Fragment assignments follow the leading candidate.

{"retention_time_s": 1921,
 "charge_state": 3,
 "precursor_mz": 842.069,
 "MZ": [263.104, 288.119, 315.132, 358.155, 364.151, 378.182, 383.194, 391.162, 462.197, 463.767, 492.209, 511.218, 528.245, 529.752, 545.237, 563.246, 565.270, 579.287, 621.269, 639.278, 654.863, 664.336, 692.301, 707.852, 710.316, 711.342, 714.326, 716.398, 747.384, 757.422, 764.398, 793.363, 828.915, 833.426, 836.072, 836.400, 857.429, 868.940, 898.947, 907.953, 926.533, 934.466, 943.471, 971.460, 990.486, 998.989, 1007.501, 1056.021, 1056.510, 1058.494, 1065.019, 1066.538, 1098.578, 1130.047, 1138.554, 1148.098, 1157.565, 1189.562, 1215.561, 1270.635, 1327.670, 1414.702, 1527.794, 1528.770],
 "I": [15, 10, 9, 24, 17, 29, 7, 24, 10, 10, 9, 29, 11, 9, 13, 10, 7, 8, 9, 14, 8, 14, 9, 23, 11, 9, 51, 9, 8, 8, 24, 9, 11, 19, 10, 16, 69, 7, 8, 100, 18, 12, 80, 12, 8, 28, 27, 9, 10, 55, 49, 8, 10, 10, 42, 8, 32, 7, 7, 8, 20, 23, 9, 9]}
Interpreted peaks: 358.155 (y3 +HAM), 714.326 (y7), 971.460 (y9 +EK), 1058.494 (y10 +S), 529.752 (y10++), 1157.565 (y11 +V), 579.287 (y11++), 1327.670 (y13 +GL), 664.336 (y13++), 1414.702 (y14 +S), 707.852 (y14++), 1527.794 (y15 +L), 764.398 (y15++), 828.915 (y16++ +E), 857.429 (y17++ +G), 907.953 (y18++ +T), 943.471 (y19++ +A), 1007.501 (y20++ +Q), 1065.019 (y21++ +D), 1138.554 (y22++ +F), 511.218 (b4), 639.278 (b5 +Q), 710.316 (b6 +A), 898.947 (y18-H2O++), 934.466 (y19-H2O++), 998.989 (y20-NH3++), 1056.510 (y21-NH3++), 378.182 (b3-H2O), 621.269 (b5-H2O), 692.301 (b6-H2O), 836.072 (precursor-H2O+++), 836.400 (precursor-NH3+++), 263.104 (internal FD), 288.119 (internal TGE), 315.132 (internal DQA), 364.151 (internal TFD), 391.162 (internal FDQ), 462.197 (internal FDQA), 492.209 (internal TFDQ), 565.270 (internal PTSAHA)
Peptide call: FTFDQATGELSGLVSEKPTSAHAM, secure
Modifications: none | Calculated mass: 2523.1952 Da | Intensity explained: 81% | Bond coverage: 15 of 23 | From protein: exoribonuclease II (MXAN_0024, Q1DGB6) | Location: 352-375 | Organism: Myxococcus xanthus | Observed mass: 2523.185 Da | Termini: one end was not made by the enzyme | Order not shown by the fragments: F1-T2, G12-L13, E16-K17, P18-A21, H22-M24

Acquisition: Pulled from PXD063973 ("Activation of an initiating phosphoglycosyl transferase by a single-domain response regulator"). Sample origin: Myxococcus xanthus DK 1622. The protein sample was treated with trypsin for digestion. The instrument in this experiment was Orbitrap Exploris 480; ions were fragmented by HCD.